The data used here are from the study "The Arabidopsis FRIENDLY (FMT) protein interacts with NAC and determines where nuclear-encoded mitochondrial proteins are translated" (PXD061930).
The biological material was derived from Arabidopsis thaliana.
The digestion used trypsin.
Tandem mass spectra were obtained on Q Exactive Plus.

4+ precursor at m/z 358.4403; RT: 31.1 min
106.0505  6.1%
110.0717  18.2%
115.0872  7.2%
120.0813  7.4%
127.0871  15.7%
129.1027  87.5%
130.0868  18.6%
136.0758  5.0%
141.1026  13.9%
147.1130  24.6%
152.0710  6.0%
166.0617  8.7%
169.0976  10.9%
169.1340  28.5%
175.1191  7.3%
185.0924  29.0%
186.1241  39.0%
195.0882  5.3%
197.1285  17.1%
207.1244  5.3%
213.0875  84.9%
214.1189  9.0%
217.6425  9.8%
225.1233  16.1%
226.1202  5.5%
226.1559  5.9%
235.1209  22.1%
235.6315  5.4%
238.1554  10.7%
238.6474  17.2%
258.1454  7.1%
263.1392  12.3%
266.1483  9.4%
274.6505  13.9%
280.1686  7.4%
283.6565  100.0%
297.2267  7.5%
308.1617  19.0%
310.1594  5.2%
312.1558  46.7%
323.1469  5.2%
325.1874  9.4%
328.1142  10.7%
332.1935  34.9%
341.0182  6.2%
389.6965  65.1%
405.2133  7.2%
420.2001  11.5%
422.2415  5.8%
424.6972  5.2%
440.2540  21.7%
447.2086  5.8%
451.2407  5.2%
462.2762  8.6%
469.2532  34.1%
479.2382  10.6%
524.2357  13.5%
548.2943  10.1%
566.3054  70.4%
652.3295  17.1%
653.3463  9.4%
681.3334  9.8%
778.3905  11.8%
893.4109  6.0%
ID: NVKPVDPDPHGQK
Estimated probability: 0.99
Modifications: none
Elemental formula: C62H99N19O20
Monoisotopic mass: 1429.7314 Da
Error: +0.5 ppm
Matched intensity: 74%
Backbone bonds with an ion: 8 of 12
Peak annotations:
110.0717  imm H
129.1027  y1-H2O
130.0868  y1-NH3
147.1130  y1
169.1340  PV-CO internal
185.0924  DP-CO internal
186.1241  a2
195.0882  HG internal
197.1285  PV internal
207.1244  PH-CO internal
213.0875  DP internal
214.1189  b2
226.1559  KP internal
235.1209  PH internal
258.1454  y2-NH3
283.6565  y5++
312.1558  PVD internal
323.1469  HGQ internal
325.1874  b3-NH3
328.1142  DPD internal
332.1935  y3
389.6965  y7++
420.2001  PHGQ internal
422.2415  b4-NH3
440.2540  KPVD internal
447.2086  y8++
451.2407  y4-H2O
469.2532  y4
524.2357  PVDPD internal
566.3054  y5
681.3334  y6
778.3905  y7
893.4109  y8